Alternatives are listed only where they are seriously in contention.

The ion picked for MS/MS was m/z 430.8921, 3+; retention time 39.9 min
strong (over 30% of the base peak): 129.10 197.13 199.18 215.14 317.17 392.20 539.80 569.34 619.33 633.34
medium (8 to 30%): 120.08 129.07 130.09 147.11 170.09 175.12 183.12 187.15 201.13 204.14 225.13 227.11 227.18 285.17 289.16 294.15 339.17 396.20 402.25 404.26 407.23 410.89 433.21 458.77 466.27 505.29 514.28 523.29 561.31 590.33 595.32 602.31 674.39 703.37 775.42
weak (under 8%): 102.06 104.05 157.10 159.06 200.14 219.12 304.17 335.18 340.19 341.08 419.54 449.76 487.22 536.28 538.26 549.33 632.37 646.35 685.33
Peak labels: y1 +R at 175.12; y2 +E at 304.17; y3 +E at 433.21; y4 +K at 561.31; y5 +L at 674.39; y7 2+ +EI at 458.77; y8 2+ +E at 523.29; y7-H2O 2+ at 449.76; y8-H2O 2+ at 514.28; imm(E) at 102.06; imm(M) at 104.05
Call: NMEEILKEER
Posterior probability: 90%
Lower-ranked matches: nothing close
Monoisotopic mass: 1289.6286 Da | Precursor mass error: +20.1 ppm | Bonds covered: 7 of 9 | Protein's organism: Carnobacterium maltaromaticum | Neutral mass: 1289.654 Da

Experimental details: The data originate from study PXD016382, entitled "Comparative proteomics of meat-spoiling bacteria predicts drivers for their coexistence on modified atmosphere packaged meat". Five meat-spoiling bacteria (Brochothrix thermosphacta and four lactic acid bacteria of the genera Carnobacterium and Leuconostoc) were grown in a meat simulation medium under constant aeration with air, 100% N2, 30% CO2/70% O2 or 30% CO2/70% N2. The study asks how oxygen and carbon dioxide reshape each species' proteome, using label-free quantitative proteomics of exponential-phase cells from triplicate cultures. Recorded for this sample: material: bacterial cells; medium: meat simulation medium; time: exponential growth phase. The peptides come from proteins digested with trypsin. Run on Q Exactive HF-X, fragmented with HCD.